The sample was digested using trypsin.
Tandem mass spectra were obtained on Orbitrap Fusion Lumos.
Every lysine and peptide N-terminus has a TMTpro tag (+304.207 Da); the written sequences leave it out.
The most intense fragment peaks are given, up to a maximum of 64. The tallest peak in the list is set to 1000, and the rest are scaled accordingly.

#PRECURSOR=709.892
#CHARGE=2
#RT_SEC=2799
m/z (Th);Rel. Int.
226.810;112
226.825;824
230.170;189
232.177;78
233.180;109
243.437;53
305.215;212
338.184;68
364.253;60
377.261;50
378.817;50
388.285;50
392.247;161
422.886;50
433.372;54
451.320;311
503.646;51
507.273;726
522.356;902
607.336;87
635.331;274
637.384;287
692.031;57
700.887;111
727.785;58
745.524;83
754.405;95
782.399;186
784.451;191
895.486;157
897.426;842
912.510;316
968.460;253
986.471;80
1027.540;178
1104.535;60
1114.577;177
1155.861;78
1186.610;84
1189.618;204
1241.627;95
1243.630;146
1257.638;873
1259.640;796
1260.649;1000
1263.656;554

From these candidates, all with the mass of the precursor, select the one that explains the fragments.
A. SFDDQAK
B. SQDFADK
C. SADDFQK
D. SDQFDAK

Choose D, SDQFDAK.

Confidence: almost certain, 99%
Fragment matches: y2 522.36, b5 897.43, b2 507.27, y5 912.51, y1 451.32, y3 637.38, b3 635.33, b6 968.46, whole tag 305.22, y4 784.45, b4 782.40, y6 1027.54, b1 392.25, y5-NH3 895.49, p-H2O²⁺ 700.89, a4 754.41, a3 607.34, a1 364.25